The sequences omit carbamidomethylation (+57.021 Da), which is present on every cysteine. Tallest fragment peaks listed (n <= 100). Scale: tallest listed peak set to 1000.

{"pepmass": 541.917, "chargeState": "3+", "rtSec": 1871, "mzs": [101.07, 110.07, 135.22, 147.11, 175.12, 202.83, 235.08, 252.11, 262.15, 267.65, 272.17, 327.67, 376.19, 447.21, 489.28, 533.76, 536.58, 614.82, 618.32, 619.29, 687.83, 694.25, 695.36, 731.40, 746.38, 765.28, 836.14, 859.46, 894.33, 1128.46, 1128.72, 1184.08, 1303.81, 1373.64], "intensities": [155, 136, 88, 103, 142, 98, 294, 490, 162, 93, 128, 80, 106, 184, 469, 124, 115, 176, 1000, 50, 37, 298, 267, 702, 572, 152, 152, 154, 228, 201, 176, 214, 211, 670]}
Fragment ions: Q immonium = 101.07 | H immonium = 110.07 | y1 = 175.12 | b2-NH3 = 235.08 | b2 = 252.11 | y4 = 489.28 | y5 = 618.32 | b6 = 694.25 | y6 = 731.40 | b7 = 765.28 | y7 = 859.46
Suggested sequence: NHPDDDAQIEDAKR [near certain, 99%]
Cleavages seen: 7 of 13
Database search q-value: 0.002
Species: Drosophila melanogaster
Stretches of unproven order: N1-H2, P3-D6, D11-K13

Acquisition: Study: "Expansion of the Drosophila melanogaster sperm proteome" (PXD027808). organism=Drosophila melanogaster. Sample conditions: strain: w1118; material: sperm from seminal vesicles; time: 7 days old; medium: cornmeal medium. Proteins were cut into peptides with trypsin. Instrument used: Q Exactive.